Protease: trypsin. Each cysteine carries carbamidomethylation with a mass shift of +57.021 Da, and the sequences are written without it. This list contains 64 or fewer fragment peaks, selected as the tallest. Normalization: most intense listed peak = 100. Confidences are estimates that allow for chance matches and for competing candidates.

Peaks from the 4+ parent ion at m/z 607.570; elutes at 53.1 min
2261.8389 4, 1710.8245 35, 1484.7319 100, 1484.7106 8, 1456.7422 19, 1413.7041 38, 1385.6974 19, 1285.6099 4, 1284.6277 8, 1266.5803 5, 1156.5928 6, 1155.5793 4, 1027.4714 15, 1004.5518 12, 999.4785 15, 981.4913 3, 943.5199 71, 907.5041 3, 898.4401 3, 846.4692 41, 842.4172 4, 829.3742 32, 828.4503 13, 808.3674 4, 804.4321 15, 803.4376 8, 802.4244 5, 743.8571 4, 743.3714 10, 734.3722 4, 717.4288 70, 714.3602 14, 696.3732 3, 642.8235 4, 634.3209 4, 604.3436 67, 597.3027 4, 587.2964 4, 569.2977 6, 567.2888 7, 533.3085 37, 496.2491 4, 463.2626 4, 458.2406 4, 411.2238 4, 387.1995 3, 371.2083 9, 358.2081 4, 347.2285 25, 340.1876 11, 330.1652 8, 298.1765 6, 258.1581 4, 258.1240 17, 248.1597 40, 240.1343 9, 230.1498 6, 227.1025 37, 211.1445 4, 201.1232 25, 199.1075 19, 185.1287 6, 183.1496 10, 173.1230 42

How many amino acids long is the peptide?
Its length is 21 residues.

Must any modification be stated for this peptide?
Nope.

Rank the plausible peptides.
SLEKEKEHVEGFAPELAWVTK (prob. 99%)

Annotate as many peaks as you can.
- 185.13: int. LA
- 199.11: int. PE-CO
- 201.12: b2
- 227.10: int. PE
- 230.15: y2-H2O
- 248.16: y2
- 258.12: int. AW
- 330.17: b3
- 340.19: int. PEL
- 347.23: y3
- 371.21: int. LAW
- 387.20: int. WVT
- 411.22: int. APEL
- 458.24: int. AWVT
- 463.26: y8-H2O 2+
- 533.31: y4
- 569.30: b5-H2O
- 587.30: b5
- 597.30: int. PELAW
- 604.34: y5
- 696.37: int. PELAWV
- 717.43: y6
- 828.45: y7-H2O
- 846.47: y7
- 943.52: y8
- 981.49: b8
- 1385.70: a12
- 1413.70: b12
- 1456.74: a13
- 1484.73: b13
- 1710.82: b15

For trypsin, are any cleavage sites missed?
Missed cleavage count: 2; located after K4 and K6.

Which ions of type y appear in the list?
y2, y3, y4, y5, y6, y7 and y8.